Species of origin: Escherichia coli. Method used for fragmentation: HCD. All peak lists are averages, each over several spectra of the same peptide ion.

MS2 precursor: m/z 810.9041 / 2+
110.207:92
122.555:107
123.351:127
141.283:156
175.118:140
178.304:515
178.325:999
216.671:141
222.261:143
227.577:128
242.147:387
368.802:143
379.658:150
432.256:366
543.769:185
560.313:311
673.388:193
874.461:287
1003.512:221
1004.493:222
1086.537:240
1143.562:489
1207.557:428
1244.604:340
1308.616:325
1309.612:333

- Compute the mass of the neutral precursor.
  Computed: 1619.794 Da. Method: (m/z − 1.00728) × 2.

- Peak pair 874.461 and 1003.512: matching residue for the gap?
  Peak-to-peak difference 129.051; matches glutamate (E), residue mass 129.043.

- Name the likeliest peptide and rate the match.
  1. GALATGM(+15.99)ENSLQSAVR (secure, 99%)

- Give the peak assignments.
  175.118 -> y1+ +R, 432.256 -> y4+ +SAV, 560.313 -> y5+ +Q, 673.388 -> y6+ +L, 874.461 -> y8+ +NS, 1003.512 -> y9+ +E, 1207.557 -> y11+ +GM(+15.99), 1308.616 -> y12+ +T, 242.147 -> b3+ +GAL, 1086.537 -> y10-CH4SO+, 1143.562 -> y11-CH4SO+, 1244.604 -> y12-CH4SO+, 1309.612 -> y12+ isotope

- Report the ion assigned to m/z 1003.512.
  For m/z 1003.512, the assignment is y9+: the last 9 residues (ENSLQSAVR), charge 1+.

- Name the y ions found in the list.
  y1, y4, y5, y6, y8, y9, y11 and y12.

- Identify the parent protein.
  Biotin sulfoxide reductase (bisC, P20099), residues 33 to 48.